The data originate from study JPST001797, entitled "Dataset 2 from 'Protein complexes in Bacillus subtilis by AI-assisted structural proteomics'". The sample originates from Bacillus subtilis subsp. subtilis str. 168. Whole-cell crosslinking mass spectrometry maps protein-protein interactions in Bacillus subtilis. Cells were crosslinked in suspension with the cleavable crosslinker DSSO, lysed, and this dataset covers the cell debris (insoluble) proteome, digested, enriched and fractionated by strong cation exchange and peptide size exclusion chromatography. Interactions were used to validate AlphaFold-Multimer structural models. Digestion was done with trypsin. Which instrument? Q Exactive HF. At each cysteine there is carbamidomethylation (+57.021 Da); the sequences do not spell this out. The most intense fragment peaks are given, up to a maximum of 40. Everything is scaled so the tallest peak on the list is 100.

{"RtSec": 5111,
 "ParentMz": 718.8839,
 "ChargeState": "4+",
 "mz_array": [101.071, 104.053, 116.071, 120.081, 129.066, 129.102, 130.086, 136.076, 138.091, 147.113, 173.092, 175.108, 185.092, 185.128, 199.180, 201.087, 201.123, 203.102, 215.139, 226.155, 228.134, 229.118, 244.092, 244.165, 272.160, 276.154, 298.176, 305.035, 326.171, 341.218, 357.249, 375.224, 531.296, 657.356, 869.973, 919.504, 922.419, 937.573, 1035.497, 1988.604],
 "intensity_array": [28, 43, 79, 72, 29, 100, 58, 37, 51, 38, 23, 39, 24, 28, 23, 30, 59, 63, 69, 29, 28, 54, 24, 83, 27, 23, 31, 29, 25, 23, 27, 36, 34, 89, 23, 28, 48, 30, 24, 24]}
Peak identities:
101.071  imm(Q)
104.053  imm(M)
120.081  imm(F)
129.102  y_1-18
130.086  y_1-17
147.113  y_1
201.123  a_2
229.118  b_2
276.154  y_2
375.224  y_3
869.973  b_17(2+)
919.504  b_18(2+)
922.419  y_8
937.573  b_9
1035.497  y_9
Best match: IDLSLKPGLPAFQDTAAVLAEEM(ox)AVEK [strong]
Modifications: oxidation on M23; Chemical formula: C128H210N30O42S; Share of listed intensity explained: 41%; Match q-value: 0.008; Protein: D-ribose pyranase (rbsD, P36946); Species: Bacillus subtilis; Neutral mass: 2871.506 Da